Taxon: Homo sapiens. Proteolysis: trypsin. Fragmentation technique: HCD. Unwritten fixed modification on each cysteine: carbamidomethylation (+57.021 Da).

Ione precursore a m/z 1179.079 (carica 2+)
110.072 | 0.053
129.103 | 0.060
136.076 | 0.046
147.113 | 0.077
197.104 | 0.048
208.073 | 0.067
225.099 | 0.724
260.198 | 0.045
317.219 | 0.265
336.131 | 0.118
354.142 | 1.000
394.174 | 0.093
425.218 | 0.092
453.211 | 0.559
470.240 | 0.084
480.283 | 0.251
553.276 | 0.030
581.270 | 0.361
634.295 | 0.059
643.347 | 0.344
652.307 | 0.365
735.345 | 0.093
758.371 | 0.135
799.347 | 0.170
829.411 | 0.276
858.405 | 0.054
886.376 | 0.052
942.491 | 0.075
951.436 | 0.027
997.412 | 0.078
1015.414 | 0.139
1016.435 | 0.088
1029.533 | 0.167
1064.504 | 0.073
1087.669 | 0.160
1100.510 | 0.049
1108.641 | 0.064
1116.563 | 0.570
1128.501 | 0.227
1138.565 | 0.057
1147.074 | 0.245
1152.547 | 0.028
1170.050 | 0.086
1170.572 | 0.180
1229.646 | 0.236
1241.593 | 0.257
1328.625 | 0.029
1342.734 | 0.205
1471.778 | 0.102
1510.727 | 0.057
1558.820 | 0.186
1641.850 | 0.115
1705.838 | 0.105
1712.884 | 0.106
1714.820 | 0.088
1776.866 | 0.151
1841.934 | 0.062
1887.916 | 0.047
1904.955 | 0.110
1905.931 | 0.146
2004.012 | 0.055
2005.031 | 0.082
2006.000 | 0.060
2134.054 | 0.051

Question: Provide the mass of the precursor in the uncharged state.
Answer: Take the m/z, subtract 1.00728, multiply what remains by 2, and you get 2356.143 Da.

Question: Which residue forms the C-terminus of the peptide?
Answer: K, lysine.

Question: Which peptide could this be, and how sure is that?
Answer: SHEVQAM[Oxidation]SELISSIADYYGIK
Certainty: 99%

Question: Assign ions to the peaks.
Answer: b3 (354.142); b2 (225.099); y10 (1116.563); b4 (453.211); b6 (652.307); b5 (581.270); y5 (643.347); y7 (829.411); y3 (317.219); b11 (1241.593); y4 (480.283); parent-CH4SO²⁺ (1147.074); y11 (1229.646); b10 (1128.501); y12 (1342.734); y14 (1558.820); parent-NH3²⁺ (1170.572); b7 (799.347); y9 (1029.533); y16 (1776.866); b9 (1015.414); y6 (758.371); b3-H2O (336.131); y15-CH4SO (1641.850); y17 (1904.955); y16-CH4SO (1712.884); y15 (1705.838); y13 (1471.778); b7-CH4SO (735.345); a4 (425.218); b16 (1714.820); y18+i (2005.031); b9-H2O (997.412); y1 (147.113); y8 (942.491); b10-CH4SO (1064.504); y1-H2O (129.103); b6-H2O (634.295); b14-H2O (1510.727); y18 (2004.012); immonium H (110.072); b8 (886.376); a10 (1100.510); a2 (197.104); y17-NH3 (1887.916); immonium Y (136.076); y2 (260.198); a5 (553.276); b12 (1328.625)